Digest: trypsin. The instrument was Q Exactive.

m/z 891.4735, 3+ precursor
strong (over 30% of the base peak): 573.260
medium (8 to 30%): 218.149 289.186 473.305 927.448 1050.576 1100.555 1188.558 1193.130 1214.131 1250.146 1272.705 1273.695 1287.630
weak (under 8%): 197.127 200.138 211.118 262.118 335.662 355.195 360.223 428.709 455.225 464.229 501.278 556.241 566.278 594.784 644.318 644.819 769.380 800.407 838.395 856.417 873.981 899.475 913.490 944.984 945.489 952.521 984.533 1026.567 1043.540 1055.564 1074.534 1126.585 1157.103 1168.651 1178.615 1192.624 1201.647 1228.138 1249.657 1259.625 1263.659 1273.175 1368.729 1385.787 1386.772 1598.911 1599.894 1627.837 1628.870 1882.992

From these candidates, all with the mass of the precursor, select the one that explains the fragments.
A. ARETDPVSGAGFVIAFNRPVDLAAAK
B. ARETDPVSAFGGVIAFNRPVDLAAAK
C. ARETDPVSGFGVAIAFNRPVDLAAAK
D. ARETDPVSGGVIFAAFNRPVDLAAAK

Final answer: B, ARETDPVSAFGGVIAFNRPVDLAAAK. For the b and y ions, the match counts are 24 for A, 29 for B, 22 for C and 19 for D.

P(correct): 99%
Identified fragments:
573.26,b5+
218.15,y2+
1100.56,b21++
289.19,y3+
1193.13,b23++ isotope
1188.56,b12+
1272.71,y12+
473.31,y5+
927.45,b9+
1287.63,b13+
1050.58,y21++
1214.13,y24-H2O++
1228.14,b24++
1385.79,y13+
1192.62,b23++
1263.66,b25++
594.78,b12++
769.38,b7+
211.12,b2-NH3+
1157.10,b22++
1598.91,y16+
360.22,y4+
1201.65,y11+
945.49,b18++ isotope
200.14,y2-H2O+
1074.53,b10+
952.52,y19++
566.28,b11++
428.71,b8++
944.98,b18++
262.12,int. FN
644.82,b13++ isotope
644.32,b13++
556.24,b5-NH3+
464.23,b9++
335.66,b6++
455.23,b9-H2O++
197.13,int. PV
856.42,b8+
838.40,b8-H2O+
355.20,int. PVSA